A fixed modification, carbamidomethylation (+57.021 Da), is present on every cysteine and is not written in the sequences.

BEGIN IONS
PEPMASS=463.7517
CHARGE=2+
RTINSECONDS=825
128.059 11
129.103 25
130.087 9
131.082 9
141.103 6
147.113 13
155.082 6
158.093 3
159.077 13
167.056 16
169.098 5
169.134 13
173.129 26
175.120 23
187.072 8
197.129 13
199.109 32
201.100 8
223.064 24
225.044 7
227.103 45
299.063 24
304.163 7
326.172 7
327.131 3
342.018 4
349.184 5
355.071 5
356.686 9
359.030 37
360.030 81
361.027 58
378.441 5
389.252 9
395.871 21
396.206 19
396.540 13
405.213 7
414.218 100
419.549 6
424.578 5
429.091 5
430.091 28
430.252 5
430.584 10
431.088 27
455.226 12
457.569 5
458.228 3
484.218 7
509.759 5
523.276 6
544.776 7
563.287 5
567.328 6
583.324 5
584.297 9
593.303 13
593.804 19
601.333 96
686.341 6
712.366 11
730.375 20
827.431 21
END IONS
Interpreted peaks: y1-18 at 129.103, y1-17 at 130.087, y1 at 147.113, a2 at 169.134, b2 at 197.129, b3 at 326.172, int. PDN at 327.131, y6-18^2 at 356.686, y3 at 389.252, b4-18 at 405.213, y7^2 at 414.218, int. PDNK at 455.226, y5-18 at 583.324, y5 at 601.333, y6-18 at 712.366, y6 at 730.375, y7 at 827.431
Candidate: VPEPDNKK, probability 99%
Calculated monoisotopic mass: 925.4869 Da; Matched intensity: 35%; Bonds covered: 5 of 7; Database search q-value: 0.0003; Organism: Homo sapiens; Order taken from the database: P4-D5, N6-K7

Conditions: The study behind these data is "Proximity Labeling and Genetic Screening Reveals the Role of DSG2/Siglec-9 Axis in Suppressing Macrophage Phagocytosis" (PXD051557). Source species: Homo sapiens. Sample conditions: strain: A375 melanoma cell line; material: cells; extract: streptavidin enrichment of biotinylated proteins. The protein sample was treated with trypsin for digestion. Fragmentation was carried out by HCD, with Q Exactive as the instrument.